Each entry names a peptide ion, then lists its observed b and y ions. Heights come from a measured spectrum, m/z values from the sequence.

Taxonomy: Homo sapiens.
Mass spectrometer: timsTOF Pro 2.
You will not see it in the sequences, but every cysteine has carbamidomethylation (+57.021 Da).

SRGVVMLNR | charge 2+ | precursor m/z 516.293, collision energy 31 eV
857.47 (11%) [b8+]
788.44 (60%) [y7+]
743.42 (56%) [b7+]
731.42 (23%) [y6+]
632.35 (36%) [y5+]
630.34 (65%) [b6+]
533.29 (24%) [y4+]
499.30 (100%) [b5+]
402.25 (48%) [y3+]
289.16 (96%) [y2+]
244.14 (24%) [b2+]

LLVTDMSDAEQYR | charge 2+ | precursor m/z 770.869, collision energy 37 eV
1314.56 (45%) [y11+]
1215.49 (73%) [y10+]
1114.45 (40%) [y9+]
999.42 (52%) [y8+]
946.46 (10%) [b9+]
868.38 (50%) [y7+]
781.35 (13%) [y6+]
760.39 (23%) [b7+]
673.36 (9%) [b6+]
666.32 (53%) [y5+]
595.28 (29%) [y4+]
542.32 (64%) [b5+]
466.24 (61%) [y3+]
427.29 (46%) [b4+]
338.18 (21%) [y2+]
326.24 (70%) [b3+]
227.18 (100%) [b2+]

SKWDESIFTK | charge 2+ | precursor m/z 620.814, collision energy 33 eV
1094.52 (45%) [b9+]
1025.49 (18%) [y8+]
993.47 (24%) [b8+]
846.40 (20%) [b7+]
839.41 (68%) [y7+]
724.39 (39%) [y6+]
646.28 (8%) [b5+]
595.34 (41%) [y5+]
517.24 (10%) [b4+]
508.31 (41%) [y4+]
402.21 (33%) [b3+]
395.23 (100%) [y3+]

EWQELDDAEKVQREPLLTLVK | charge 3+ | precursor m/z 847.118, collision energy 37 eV
1197.12 (80%) [b20++]
1196.74 (15%) [y10+]
1147.59 (69%) [b19++]
1112.61 (12%) [y19++]
1048.58 (89%) [y18++]
984.06 (100%) [y17++]
927.52 (25%) [y16++]
916.37 (82%) [b7+]
870.01 (32%) [y15++]
812.49 (62%) [y14++]
783.53 (12%) [y7+]
712.45 (48%) [y12++]
686.31 (33%) [b5+]
598.87 (13%) [y10++]
573.23 (29%) [b4+]
460.31 (15%) [y4+]
444.19 (60%) [b3+]
359.27 (33%) [y3+]
316.13 (91%) [b2+]
246.18 (38%) [y2+]

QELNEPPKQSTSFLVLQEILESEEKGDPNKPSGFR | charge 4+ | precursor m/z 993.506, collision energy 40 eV
1630.84 (23%) [y29++]
1599.80 (27%) [b14+]
1360.20 (22%) [y24++]
1339.65 (21%) [b12+]
1316.68 (45%) [y23++]
1252.62 (27%) [b11+]
1243.15 (29%) [y22++]
1202.63 (100%) [y11+]
1186.61 (33%) [y21++]
1137.07 (58%) [y20++]
1080.53 (68%) [y19++]
1074.53 (21%) [y10+]
1016.50 (50%) [y18++]
951.98 (11%) [y17++]
902.48 (44%) [y8+]
849.94 (45%) [b15++]
838.90 (15%) [y15++]
800.40 (21%) [b14++]
774.38 (32%) [y14++]
691.39 (21%) [y6+]
614.28 (27%) [b5+]
451.75 (56%) [y8++]
371.19 (49%) [b3+]

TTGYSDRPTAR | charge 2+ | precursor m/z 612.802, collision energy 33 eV
1022.50 (22%) [y9+]
781.35 (100%) [b7+]
715.38 (82%) [y6+]
625.25 (57%) [b6+]
600.36 (17%) [y5+]
444.26 (62%) [y4+]
423.19 (65%) [b4+]
347.20 (23%) [y3+]
260.12 (53%) [b3+]

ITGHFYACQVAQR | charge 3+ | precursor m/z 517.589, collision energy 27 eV
1142.54 (23%) [y9+]
1078.48 (6%) [b9+]
995.47 (16%) [y8+]
950.42 (19%) [b8+]
832.41 (20%) [y7+]
790.39 (6%) [b7+]
761.37 (6%) [y6+]
719.35 (32%) [b6+]
719.34 (11%) [y12++]
640.30 (22%) [y10++]
601.34 (41%) [y5+]
556.29 (30%) [b5+]
539.74 (24%) [b9++]
473.28 (65%) [y4+]
409.22 (12%) [b4+]
395.70 (25%) [b7++]
381.19 (36%) [y6++]
374.21 (100%) [y3+]
303.18 (5%) [y2+]

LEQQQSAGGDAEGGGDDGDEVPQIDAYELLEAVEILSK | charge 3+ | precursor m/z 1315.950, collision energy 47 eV
1581.24 (23%) [y31++]
1406.78 (84%) [y12+]
1114.67 (53%) [y10+]
966.02 (63%) [y17++]
899.42 (72%) [b9+]
759.46 (23%) [y7+]
460.31 (74%) [y4+]
347.23 (100%) [y3+]

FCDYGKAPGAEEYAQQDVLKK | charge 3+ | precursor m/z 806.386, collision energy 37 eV
1575.80 (12%) [y14+]
1559.65 (38%) [b14+]
1488.61 (11%) [b13+]
1478.75 (23%) [y13+]
1350.69 (12%) [y11+]
1325.55 (26%) [b12+]
1221.65 (11%) [y10+]
1196.50 (53%) [b11+]
1136.02 (24%) [b20++]
1135.54 (56%) [y20++]
1092.60 (51%) [y9+]
1067.46 (29%) [b10+]
1055.53 (46%) [y19++]
998.01 (12%) [y18++]
996.42 (23%) [b9+]
965.90 (13%) [b17++]
939.40 (12%) [b8+]
929.54 (63%) [y8+]
916.48 (93%) [y17++]
887.97 (21%) [y16++]
858.50 (68%) [y7+]
844.36 (11%) [b15++]
842.35 (58%) [b7+]
823.92 (90%) [y15++]
788.40 (44%) [y14++]
771.31 (62%) [b6+]
744.81 (27%) [b13++]
730.45 (100%) [y6+]
675.85 (49%) [y11++]
663.28 (49%) [b12++]
643.22 (52%) [b5+]
611.33 (11%) [y10++]
602.39 (69%) [y5+]
598.76 (80%) [b11++]
586.20 (56%) [b4+]
546.81 (70%) [y9++]
534.23 (70%) [b10++]
487.36 (61%) [y4+]
470.21 (13%) [b8++]
465.27 (93%) [y8++]
429.76 (29%) [y7++]
423.13 (11%) [b3+]
388.29 (34%) [y3+]
308.11 (85%) [b2+]
275.21 (53%) [y2+]